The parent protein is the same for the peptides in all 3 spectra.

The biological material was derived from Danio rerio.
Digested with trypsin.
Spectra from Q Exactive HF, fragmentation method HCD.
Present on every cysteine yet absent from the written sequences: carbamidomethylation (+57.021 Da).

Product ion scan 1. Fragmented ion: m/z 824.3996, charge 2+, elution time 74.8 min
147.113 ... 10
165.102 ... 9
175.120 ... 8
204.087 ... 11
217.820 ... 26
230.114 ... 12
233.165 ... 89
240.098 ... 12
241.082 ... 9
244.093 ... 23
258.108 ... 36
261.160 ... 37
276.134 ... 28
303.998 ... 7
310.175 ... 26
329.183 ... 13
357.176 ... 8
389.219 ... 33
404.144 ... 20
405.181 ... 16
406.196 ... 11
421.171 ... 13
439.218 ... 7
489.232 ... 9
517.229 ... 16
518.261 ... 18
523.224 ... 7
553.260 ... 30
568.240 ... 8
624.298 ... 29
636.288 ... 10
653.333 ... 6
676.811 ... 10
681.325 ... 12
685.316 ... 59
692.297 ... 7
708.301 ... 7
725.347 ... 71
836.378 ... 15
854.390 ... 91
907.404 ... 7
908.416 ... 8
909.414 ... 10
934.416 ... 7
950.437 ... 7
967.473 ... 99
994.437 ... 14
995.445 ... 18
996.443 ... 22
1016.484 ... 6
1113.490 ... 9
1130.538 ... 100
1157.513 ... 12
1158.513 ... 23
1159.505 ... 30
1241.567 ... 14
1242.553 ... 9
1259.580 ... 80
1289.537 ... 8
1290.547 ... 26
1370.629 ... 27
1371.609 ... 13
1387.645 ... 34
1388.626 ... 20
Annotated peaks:
y1: 147.113
QE-CO internal: 230.114
a2: 233.165
QE-H2O internal: 240.098
QE internal: 258.108
b2: 261.160
FQ internal: 276.134
y2: 310.175
b3: 389.219
EYL internal: 406.196
QEY internal: 421.171
y3: 439.218
b4: 518.261
y4: 553.260
FQEY internal: 568.240
y5: 624.298
a5: 653.333
b5: 681.325
y11-H2O++: 685.316
y6: 725.347
y7-H2O: 836.378
y7: 854.390
y8: 967.473
y9: 1130.538
y10-H2O: 1241.567
y10-NH3: 1242.553
y10: 1259.580
y11: 1387.645
Peptide: LFQEYLETANEYK - 99%
Another precursor seems to contribute: GADIMYSGTIDCWR (2+), giving y1 175.120, b3 244.093, b4 357.176, y7 907.404, y8 994.437

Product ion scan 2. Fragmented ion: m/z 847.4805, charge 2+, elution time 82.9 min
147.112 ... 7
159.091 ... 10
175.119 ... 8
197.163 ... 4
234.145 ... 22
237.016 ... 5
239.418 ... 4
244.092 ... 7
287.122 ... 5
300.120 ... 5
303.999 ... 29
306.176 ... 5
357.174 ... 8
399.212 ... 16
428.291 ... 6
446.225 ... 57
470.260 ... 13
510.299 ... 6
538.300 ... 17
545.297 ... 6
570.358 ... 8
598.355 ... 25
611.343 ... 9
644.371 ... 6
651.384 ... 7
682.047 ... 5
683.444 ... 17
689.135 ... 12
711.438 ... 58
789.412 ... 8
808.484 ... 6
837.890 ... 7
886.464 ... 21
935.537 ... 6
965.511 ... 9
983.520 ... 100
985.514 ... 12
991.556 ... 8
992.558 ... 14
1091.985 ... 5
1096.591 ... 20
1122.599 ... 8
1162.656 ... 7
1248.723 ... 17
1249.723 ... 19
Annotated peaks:
y1: 147.112
y2: 234.145
DAG internal: 244.092
PDS internal: 300.120
LDAG internal: 357.174
y4: 446.225
PPPFV internal: 538.300
y5: 545.297
a6: 570.358
b6: 598.355
a7: 683.444
b7: 711.438
y7: 789.412
b8: 808.484
y8: 886.464
y9-H2O: 965.511
y9: 983.520
y10: 1096.591
b12: 1248.723
b12 M+1: 1249.723
Peptide: KLDAGILPPPFVPDSK - 99%

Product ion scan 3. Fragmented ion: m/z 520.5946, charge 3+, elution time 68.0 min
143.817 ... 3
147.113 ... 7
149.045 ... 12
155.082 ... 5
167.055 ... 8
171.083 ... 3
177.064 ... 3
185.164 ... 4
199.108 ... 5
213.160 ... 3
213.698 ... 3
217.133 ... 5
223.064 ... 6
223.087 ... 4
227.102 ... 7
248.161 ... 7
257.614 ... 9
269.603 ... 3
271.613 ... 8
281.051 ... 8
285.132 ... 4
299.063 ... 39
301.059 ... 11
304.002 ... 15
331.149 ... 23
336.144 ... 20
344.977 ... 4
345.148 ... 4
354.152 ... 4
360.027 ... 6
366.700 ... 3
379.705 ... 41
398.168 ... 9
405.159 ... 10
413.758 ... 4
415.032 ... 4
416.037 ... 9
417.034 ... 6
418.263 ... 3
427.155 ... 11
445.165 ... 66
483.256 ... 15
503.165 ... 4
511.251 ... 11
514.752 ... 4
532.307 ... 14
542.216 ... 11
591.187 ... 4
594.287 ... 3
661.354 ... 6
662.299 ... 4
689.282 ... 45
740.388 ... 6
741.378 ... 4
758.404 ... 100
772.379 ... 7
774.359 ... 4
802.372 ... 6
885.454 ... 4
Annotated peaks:
y1: 147.113
PE-CO internal: 199.108
b3++: 223.087
PE internal: 227.102
y2: 248.161
b4++: 271.613
b2: 285.132
b5-H2O++: 336.144
b5++: 345.148
y7++: 379.705
PENG internal: 398.168
FCP internal: 405.159
y4: 418.263
b3-H2O: 427.155
b3: 445.165
PENGI internal: 511.251
y5: 532.307
b4: 542.216
y6: 661.354
b5: 689.282
y7-H2O: 740.388
y7-NH3: 741.378
y7: 758.404
b6: 802.372
Peptide: HFCPFLPENGITK - 99%

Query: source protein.
G protein-coupled receptor kinase (grk1a, Q1XHM0).

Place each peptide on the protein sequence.
LFQEYLETANEYK (72-84), HFCPFLPENGITK (122-134), KLDAGILPPPFVPDSK (463-478).

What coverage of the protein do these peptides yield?
In residues: 42 of 563, or 7%.